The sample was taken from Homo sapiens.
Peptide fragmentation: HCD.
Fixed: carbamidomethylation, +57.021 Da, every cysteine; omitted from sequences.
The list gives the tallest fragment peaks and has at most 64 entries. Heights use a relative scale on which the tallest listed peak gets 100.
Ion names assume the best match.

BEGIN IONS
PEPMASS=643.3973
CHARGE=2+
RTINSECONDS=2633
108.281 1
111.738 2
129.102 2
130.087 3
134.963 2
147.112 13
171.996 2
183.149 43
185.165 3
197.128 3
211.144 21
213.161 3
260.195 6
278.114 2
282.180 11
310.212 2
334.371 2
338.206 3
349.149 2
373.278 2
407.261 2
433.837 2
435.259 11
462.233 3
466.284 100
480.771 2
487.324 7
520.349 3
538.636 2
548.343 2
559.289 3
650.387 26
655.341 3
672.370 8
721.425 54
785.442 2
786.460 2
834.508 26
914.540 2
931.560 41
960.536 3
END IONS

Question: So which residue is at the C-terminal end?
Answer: Lysine, written K.

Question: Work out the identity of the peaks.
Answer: 147.112 is y1 +K; 260.195 is y2 +L; 373.278 is y3 +L; 487.324 is y4 +N; 650.387 is y5 +Y; 721.425 is y6 +A; 834.508 is y7 +L; 931.560 is y8 +P; 466.284 is y8++; 129.102 is y1-H2O; 130.087 is y1-NH3; 914.540 is y8-NH3; 338.206 is b3-NH3; 435.259 is b4-NH3; 548.343 is b5-NH3; 183.149 is int. LP-CO; 211.144 is int. LP; 278.114 is int. YN; 282.180 is int. PLA; 349.149 is int. AYN; 462.233 is int. LAYN; 559.289 is int. PLAYN; 672.370 is int. PLAYNL

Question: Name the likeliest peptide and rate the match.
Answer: QLLPLAYNLLK (firm, 99%)